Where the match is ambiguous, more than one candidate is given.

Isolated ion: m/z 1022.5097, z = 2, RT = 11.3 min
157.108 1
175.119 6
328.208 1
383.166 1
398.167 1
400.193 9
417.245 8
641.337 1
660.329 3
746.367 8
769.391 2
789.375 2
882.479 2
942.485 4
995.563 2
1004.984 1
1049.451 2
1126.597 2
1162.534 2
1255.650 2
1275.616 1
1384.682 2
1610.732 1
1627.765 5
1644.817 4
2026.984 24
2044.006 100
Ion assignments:
2044.006: parent
400.193: b3
417.245: y3
175.119: y1
1627.765: b13
1644.817: y13
660.329: y5
995.563: b8
1255.650: b10
882.479: b7
789.375: y6
1384.682: b11
769.391: b6
1049.451: y8
1126.597: b9
1162.534: y9
383.166: b3-NH3
157.108: y1-H2O
1610.732: b13-NH3
1275.616: y10
641.337: b5
Assignment: RQDQLQLLMEEQDLER
Estimated confidence: near certain
Modified residues: none | Formula: C84H142N26O31S | Theoretical neutral mass: 2043.0055 Da | Explained intensity: 80% | Bond coverage: 10 of 15 | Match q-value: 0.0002 | Observed mass: 2043.005 Da | Residues the ladder does not order: R1-D3, Q4-L5, Q12-D13, L14-E15

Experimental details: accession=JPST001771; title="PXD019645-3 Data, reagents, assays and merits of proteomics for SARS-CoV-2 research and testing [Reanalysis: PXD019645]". Sample details: material: cells. Peptides were generated by digestion with trypsin. The spectra were recorded on Orbitrap Fusion Lumos.